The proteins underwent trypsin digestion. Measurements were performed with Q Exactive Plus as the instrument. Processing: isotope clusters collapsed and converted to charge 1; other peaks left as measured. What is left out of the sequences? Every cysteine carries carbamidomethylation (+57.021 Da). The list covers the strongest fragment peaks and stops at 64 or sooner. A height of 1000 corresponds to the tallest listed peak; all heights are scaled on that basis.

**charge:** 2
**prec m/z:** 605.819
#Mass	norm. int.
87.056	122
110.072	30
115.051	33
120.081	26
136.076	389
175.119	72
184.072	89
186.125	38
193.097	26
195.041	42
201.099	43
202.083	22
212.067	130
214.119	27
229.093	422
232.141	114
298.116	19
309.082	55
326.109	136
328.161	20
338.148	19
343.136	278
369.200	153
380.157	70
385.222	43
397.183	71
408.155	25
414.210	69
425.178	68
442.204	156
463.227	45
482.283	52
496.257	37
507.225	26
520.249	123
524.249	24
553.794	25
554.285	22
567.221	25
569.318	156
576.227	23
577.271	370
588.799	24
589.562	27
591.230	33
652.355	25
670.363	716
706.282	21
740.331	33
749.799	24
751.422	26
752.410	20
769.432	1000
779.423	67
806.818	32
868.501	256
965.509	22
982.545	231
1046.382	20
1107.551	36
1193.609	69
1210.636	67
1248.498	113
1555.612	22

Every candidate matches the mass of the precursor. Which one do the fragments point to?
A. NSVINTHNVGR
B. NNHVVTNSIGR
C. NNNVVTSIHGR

C, peptide NNNVVTSIHGR. b and y ions matched in the spectrum: 3 for A, 4 for B and 13 for C.

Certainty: 99%
Ions assigned:
87.06	a1
110.07	imm H
175.12	y1
186.13	internal NV-CO
201.10	a2
212.07	b2-NH3
214.12	internal NV
229.09	b2
232.14	y2
326.11	b3-NH3
328.16	internal NNV
343.14	b3
369.20	y3
385.22	y7^2+
414.21	a4
425.18	b4-NH3
442.20	b4
482.28	y4
524.25	b5-NH3
569.32	y5
652.36	y6-H2O
670.36	y6
751.42	y7-H2O
752.41	y7-NH3
769.43	y7
868.50	y8
965.51	y9-NH3
982.55	y9
1210.64	prec